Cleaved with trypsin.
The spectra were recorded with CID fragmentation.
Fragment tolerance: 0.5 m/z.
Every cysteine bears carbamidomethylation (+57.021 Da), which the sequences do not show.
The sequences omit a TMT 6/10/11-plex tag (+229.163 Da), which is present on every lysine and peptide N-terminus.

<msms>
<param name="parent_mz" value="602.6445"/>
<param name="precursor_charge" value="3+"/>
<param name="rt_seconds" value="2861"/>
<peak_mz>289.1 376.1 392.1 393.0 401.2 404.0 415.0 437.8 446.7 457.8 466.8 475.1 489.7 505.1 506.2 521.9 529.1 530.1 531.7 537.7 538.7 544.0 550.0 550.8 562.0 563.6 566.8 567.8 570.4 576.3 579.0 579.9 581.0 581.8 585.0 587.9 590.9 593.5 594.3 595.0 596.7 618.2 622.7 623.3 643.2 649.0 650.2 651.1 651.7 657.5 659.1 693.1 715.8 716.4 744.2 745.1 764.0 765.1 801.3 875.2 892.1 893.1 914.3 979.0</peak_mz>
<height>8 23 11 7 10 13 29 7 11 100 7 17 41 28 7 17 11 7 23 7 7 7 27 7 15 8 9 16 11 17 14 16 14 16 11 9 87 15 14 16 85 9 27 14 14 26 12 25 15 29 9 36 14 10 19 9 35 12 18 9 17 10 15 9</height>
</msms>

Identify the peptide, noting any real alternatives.
SNVLTGLQDSSADNR
Certainty: 99%

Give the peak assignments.
404.0: y3
446.7: y8++
457.8: b7++
475.1: y4
521.9: b8++
531.7: y10++
544.0: y5-H2O
562.0: y5
579.0: b9++
596.7: prec-H2O+++
622.7: b10++
643.2: b4
649.0: y6
744.2: b5
764.0: y7
765.1: y7 M+1
801.3: b6
892.1: y8
893.1: y8 M+1
914.3: b7

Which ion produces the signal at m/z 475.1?
m/z 475.1 is identified as y4, representing the last 4 residues (ADNR), charge 1+.

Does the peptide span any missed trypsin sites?
Missed cleavages: none.

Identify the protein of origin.
E3 SUMO-protein ligase CBX4 (Cbx4, O55187), residues 90 to 104.

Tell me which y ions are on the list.
y3, y4, y5, y6, y7, y8 and y10.